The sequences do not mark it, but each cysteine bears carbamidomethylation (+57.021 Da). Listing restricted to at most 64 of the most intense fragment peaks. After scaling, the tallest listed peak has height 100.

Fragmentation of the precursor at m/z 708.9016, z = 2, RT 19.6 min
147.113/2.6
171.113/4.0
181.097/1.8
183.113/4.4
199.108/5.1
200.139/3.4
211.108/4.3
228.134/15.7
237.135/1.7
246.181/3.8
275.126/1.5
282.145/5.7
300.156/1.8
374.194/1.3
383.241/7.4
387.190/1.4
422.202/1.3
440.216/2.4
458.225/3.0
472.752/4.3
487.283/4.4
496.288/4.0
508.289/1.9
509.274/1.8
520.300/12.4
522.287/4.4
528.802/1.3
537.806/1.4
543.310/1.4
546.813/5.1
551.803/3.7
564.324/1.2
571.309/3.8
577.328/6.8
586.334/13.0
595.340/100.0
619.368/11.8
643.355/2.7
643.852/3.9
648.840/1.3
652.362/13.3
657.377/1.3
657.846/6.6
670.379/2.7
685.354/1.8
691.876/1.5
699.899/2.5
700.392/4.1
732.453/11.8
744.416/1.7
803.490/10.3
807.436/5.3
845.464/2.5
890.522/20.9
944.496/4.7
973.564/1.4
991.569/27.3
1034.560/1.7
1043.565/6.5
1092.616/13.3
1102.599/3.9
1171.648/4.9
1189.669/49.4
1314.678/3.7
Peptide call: INPTTSAIVHHVK 99%
Calculated monoisotopic mass: 1415.7885 Da
Mass error: +0.1 ppm
Share of listed intensity explained: 83%
Bonds covered: 12 of 12
From protein: NADH-quinone oxidoreductase subunit M (nuoM, A0A0D8FWL1)
Protein positions: 476-488
Organism: Ferrimicrobium acidiphilum
Precursor neutral mass: 1415.789 Da
Residues whose order the peaks leave open: none
Peaks accounted for:
595.340  y11^2
1189.669  y11
991.569  y9
890.522  y8
228.134  b2
1092.616  y10
652.362  y12^2
586.334  y11-H2O^2
520.300  y4
732.453  y6
619.368  y5
803.490  y7
383.241  y3
282.145  internal PTT-H2O
199.108  internal PT
546.813  y10^2
487.283  y9-H2O^2
211.108  b2-NH3
700.392  precursor-NH3^2
496.288  y9^2
171.113  internal PT-CO
643.852  y12-NH3^2
246.181  y2
571.309  internal PTTSAI
200.139  a2
458.225  internal PTTSA
643.355  y12-H2O^2
147.113  y1
699.899  precursor-H2O^2
300.156  internal PTT
509.274  b5-H2O
181.097  internal PT-H2O
685.354  b7
237.135  internal VH
1034.560  b10
275.126  internal HH
387.190  internal PTTS
973.564  y9-H2O
537.806  y10-H2O^2
374.194  internal VHH

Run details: Sample origin: Ferrimicrobium acidiphilum DSM 19497. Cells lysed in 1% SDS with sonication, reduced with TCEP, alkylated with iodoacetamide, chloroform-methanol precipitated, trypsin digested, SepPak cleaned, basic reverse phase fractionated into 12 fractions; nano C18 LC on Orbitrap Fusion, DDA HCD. Experimental condition: strain: DSM 19497; material: cells. Protein digestion was performed with trypsin. Precursors were fragmented using HCD; instrument: Orbitrap Fusion.